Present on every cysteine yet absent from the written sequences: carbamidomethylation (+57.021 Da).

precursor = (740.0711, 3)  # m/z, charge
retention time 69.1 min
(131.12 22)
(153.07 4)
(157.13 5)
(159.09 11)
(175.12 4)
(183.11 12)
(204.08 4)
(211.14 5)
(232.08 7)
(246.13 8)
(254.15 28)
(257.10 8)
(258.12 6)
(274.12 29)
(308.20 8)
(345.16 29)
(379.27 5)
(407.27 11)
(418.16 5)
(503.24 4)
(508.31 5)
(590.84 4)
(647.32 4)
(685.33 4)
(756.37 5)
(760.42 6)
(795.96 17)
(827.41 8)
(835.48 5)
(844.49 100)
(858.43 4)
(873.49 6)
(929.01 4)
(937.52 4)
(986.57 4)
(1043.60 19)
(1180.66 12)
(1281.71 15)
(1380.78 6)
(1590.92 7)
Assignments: 175.12 is y1, 647.32 is y5, 760.42 is y6, 873.49 is y7, 986.57 is y8, 1043.60 is y9, 1180.66 is y10, 590.84 is y10++, 1281.71 is y11, 1380.78 is y12, 1590.92 is y14, 795.96 is y14++, 844.49 is y15++, 937.52 is y16++, 274.12 is b2, 345.16 is b3, 835.48 is y15-H2O++, 929.01 is y16-NH3++, 246.13 is a2, 204.08 is internal-CA-CO, 211.14 is internal-PL, 232.08 is internal-CA, 258.12 is internal-AW, 308.20 is internal-PPL, 407.27 is internal-PPLV, 418.16 is internal-CAW, 508.31 is internal-PPLVT, 159.09 is W immonium
Peptide matches:
1. LCAWPPLVTHGLLLQAWSR, 0.99
Modified residues: only the fixed ones; Chemical formula: C104H160N28O24S; Precursor mass error: +1.5 ppm; Matched intensity: 76%; Protein's organism: Homo sapiens

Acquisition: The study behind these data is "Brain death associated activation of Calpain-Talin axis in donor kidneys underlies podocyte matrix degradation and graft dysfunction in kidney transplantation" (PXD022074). The sample under study is from Homo sapiens. Experimental condition: run type: fraction series; material: kidney cortex biopsy, pooled; fraction: gel slice 14. Proteolysis was carried out with trypsin. Analysis was carried out on Q Exactive HF.